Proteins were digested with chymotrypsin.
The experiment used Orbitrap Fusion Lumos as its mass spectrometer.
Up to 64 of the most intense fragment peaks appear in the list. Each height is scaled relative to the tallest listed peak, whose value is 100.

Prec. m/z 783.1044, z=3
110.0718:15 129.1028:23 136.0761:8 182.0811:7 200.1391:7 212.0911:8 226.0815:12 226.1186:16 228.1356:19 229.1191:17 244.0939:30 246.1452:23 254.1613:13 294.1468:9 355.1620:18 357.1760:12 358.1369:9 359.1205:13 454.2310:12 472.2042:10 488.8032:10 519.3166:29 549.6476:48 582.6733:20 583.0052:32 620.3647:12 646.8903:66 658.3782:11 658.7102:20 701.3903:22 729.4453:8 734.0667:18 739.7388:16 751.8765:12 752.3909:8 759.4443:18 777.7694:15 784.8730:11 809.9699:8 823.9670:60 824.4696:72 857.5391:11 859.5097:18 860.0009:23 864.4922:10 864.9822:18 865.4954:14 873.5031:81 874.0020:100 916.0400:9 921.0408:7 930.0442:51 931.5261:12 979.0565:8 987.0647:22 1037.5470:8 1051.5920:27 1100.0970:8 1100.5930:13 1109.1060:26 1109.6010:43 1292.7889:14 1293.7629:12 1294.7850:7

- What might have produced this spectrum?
  RPKHPIKHQGLPQEVLNENL 0.99

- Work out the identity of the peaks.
  - 110.0718: Imm-H
- 226.0815: internal-NE-H2O
- 226.1186: internal-PQ
- 228.1356: y(2)-H2O
- 229.1191: y(2)-NH3
- 244.0939: internal-NE
- 246.1452: y(2)
- 254.1613: b(2)
- 355.1620: internal-PQE
- 357.1760: y(3)-H2O
- 358.1369: internal-NEN
- 454.2310: internal-PQEV
- 472.2042: y(4)-NH3
- 488.8032: b(8)-H2O^2+
- 519.3166: b(4)
- 646.8903: b(11)^2+
- 701.3903: y(6)
- 729.4453: b(6)
- 759.4443: b(13)^2+
- 823.9670: b(14)^2+
- 824.4696: b(14)^2+ isotope
- 857.5391: b(7)
- 864.4922: b(15)-H2O^2+
- 864.9822: b(15)-NH3^2+
- 873.5031: b(15)^2+
- 874.0020: b(15)^2+ isotope
- 921.0408: b(16)-H2O^2+
- 930.0442: b(16)^2+
- 987.0647: b(17)^2+
- 1051.5920: b(18)^2+
- 1100.0970: b(19)-NH3^2+
- 1100.5930: b(19)-NH3^2+ isotope

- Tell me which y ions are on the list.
  y2 and y6.

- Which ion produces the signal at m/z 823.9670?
  The peak at m/z 823.9670 comes from b(14)^2+, that is, the first 14 residues (RPKHPIKHQGLPQE), charge 2+.